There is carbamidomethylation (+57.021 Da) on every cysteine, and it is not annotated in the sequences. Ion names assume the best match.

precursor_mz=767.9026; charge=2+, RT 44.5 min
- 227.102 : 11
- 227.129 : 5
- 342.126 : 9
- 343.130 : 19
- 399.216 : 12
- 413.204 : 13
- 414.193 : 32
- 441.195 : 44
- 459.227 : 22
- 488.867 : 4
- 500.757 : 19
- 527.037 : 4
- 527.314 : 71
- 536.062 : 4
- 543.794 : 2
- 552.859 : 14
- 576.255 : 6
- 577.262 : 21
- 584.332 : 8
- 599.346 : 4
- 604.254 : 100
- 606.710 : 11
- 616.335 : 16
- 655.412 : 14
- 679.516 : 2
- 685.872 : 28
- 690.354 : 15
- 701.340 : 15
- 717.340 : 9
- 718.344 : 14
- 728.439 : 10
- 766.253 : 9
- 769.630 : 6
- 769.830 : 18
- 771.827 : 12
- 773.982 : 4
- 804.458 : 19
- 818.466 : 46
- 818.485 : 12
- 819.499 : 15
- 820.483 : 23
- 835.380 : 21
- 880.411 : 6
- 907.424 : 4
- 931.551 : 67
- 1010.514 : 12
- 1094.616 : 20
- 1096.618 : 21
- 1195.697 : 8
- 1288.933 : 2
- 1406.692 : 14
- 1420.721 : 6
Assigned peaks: {"604.25": "y6", "717.34": "y7", "1406.69": "y13", "818.49": "b7", "931.55": "b8"}
Possible identities:
#1 KIVSYQVIGEDNVA - 45%
#2 something else - 55%
Precursor neutral mass: 1533.791 Da

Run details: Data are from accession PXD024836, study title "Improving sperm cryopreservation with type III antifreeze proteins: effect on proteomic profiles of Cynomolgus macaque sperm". Conditions of this sample: organism: Macaca fascicularis; material: sperm. Proteolysis was carried out with trypsin. Spectrometer: timsTOF Pro.